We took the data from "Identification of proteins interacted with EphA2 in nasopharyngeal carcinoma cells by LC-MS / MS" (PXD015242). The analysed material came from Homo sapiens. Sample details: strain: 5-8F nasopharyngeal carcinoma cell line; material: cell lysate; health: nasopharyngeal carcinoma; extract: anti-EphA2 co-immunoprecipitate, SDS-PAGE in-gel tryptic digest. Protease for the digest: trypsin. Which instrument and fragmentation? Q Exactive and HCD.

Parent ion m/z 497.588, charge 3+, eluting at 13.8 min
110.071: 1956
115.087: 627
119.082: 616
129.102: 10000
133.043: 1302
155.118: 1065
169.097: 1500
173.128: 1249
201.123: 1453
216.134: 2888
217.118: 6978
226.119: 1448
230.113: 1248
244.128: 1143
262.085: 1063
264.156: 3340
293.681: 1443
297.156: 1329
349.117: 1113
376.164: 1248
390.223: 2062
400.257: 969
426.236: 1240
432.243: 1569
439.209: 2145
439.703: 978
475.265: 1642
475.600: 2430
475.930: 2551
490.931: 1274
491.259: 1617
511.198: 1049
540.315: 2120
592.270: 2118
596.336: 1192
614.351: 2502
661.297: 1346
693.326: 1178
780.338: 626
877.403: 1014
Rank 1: VDKTVAPSTC(cam)SKPT
Chance of being right: 90%
Not ruled out: n/a
Modified residues: carbamidomethylation on C10; Formula: C62H107N17O23S; Matched intensity: 35%; Precursor neutral mass: 1489.742 Da; Peptide ends: one end was not made by the enzyme; Residues the ladder does not order: V1-A6, P7-S8, S11-K12, P13-T14
Interpreted peaks:
133.043 immonium C(cam)
217.118 y2
349.117 int STC(cam)
376.164 int C(cam)SK
400.257 int KTVA
426.236 b4-H2O
432.243 y4
439.209 y8²⁺
592.270 y5
596.336 b6-H2O
614.351 b6
661.297 int PSTC(cam)SK
693.326 y6
877.403 y8